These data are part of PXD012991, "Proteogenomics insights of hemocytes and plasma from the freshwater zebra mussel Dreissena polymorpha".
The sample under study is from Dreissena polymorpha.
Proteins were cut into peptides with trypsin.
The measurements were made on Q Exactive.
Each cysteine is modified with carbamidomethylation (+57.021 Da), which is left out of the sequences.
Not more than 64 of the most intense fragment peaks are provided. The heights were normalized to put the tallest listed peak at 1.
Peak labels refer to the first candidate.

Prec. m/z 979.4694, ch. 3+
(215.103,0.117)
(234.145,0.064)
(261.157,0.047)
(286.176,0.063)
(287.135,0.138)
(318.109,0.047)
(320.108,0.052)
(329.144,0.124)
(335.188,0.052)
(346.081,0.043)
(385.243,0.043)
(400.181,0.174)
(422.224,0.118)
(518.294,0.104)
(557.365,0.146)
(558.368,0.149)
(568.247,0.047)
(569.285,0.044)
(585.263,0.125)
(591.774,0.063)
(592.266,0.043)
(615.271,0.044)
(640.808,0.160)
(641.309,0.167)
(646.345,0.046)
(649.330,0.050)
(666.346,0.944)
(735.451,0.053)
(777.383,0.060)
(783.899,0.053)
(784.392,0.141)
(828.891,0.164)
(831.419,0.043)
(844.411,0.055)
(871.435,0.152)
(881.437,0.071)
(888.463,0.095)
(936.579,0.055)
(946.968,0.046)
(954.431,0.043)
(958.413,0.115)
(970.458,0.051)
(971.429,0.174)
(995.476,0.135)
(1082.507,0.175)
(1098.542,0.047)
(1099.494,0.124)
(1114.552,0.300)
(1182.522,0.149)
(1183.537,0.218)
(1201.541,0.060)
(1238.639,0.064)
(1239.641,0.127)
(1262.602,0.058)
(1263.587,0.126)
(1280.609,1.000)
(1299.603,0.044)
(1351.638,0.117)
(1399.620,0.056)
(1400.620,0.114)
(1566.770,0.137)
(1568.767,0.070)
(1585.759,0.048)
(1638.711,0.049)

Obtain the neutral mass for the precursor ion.
2935.386 Da [(m/z − 1.00728) × 3].

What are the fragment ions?
234.145 y2, 335.188 y3, 422.224 y4, 569.285 y5, 666.346 y6, 881.437 y8, 995.476 y9, 1082.507 y10, 1183.537 y11, 1280.609 y12, 640.808 y12 2+, 1351.638 y13, 215.103 b2, 329.144 b3, 400.181 b4, 585.263 b6, 970.458 b9, 1099.494 b10, 1299.603 b12, 1585.759 b15, 828.891 b16 2+, 649.330 y6-NH3, 777.383 y7-NH3, 1262.602 y12-H2O, 1263.587 y12-NH3, 1182.522 b11-H2O, 591.774 b11-H2O 2+, 592.266 b11-NH3 2+, 641.309 b12-H2O 2+, 287.135 internal ATN, 615.271 internal PTSNSQ

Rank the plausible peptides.
#1 DVNANAQKEETVATNAPTSNSQPFSTSK 0.99